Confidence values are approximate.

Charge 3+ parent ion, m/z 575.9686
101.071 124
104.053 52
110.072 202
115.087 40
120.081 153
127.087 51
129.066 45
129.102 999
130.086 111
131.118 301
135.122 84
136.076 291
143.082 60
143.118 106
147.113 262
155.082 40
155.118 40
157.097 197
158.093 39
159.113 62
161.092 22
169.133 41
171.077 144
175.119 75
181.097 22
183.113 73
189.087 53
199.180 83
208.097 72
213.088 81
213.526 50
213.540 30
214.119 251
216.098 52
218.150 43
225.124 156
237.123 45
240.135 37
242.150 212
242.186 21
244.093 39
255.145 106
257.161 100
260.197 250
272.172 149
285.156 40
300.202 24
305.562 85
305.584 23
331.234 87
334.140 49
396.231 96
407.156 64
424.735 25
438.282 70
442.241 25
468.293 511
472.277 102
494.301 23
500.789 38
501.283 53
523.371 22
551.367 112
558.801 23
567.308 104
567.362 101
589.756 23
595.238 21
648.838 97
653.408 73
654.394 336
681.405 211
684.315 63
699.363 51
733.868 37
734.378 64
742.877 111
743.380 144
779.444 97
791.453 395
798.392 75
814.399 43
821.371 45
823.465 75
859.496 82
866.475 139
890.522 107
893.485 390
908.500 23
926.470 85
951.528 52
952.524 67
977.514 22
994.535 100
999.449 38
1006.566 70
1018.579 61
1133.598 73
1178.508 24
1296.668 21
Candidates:
1. IQSTYDQVHSVPVPR: high, 99%
Mods: none | Error: -0.4 ppm | Bond coverage: 12 of 14 | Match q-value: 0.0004 | Protein: ABI family member 3 binding protein (Abi3bp, A0A338P6S8) | Position in protein: 223-237 | Protein's organism: Mus musculus | Observed mass: 1724.884 Da
Assigned peaks: 175.12 y1+ | 272.17 y2+ | 468.29 y4+ | 567.36 y5+ | 654.39 y6+ | 791.45 y7+ | 396.23 y7++ | 890.52 y8+ | 1018.58 y9+ | 1133.60 y10+ | 567.31 y10++ | 1296.67 y11+ | 648.84 y11++ | 699.36 y12++ | 742.88 y13++ | 242.15 b2+ | 158.09 y1-NH3+ | 255.15 y2-NH3+ | 500.79 y9-H2O++ | 501.28 y9-NH3++ | 733.87 y13-H2O++ | 798.39 y14-NH3++ | 225.12 b2-NH3+ | 407.16 internal YDQ | 101.07 immonium Q | 110.07 immonium H | 136.08 immonium Y | 743.38 y13++ isotope

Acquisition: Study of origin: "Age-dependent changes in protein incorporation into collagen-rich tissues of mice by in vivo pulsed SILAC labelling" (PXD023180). Sample: Mus musculus. Conditions of this sample: treatment: pulsed SILAC heavy lysine diet. Enzyme: trypsin. Fragmentation mode: HCD.